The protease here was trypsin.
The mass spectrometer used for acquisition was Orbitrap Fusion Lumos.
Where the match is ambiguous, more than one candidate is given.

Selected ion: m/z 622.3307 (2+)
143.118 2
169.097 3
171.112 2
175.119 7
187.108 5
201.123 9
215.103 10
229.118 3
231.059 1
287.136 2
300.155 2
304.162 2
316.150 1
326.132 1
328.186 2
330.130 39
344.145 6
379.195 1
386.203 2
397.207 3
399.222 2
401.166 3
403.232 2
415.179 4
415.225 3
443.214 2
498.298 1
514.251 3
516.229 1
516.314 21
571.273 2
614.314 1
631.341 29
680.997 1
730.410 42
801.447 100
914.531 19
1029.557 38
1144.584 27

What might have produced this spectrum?
VDDIAVDLVER (99%)

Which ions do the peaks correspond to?
801.447 y7; 730.410 y6; 330.130 b3; 1029.557 y9; 631.341 y5; 1144.584 y10; 516.314 y4; 914.531 y8; 215.103 b2; 201.123 DI-CO internal; 175.119 y1; 344.145 DDI internal; 187.108 a2; 415.179 DDIA internal; 514.251 b5; 229.118 DI internal; 300.155 DIA internal; 304.162 y2; 443.214 b4; 403.232 y3; 399.222 DIAV internal; 287.136 y2-NH3; 171.112 AV internal; 386.203 y3-NH3; 143.118 AV-CO internal; 328.186 VDL internal; 614.314 y5-NH3

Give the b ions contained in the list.
b2, b3, b4 and b5.

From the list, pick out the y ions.
y1, y2, y3, y4, y5, y6, y7, y8, y9 and y10.

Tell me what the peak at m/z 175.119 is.
m/z 175.119 is assigned as y1, that is, the last residue (R), charge 1+.

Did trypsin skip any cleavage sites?
No missed cleavages.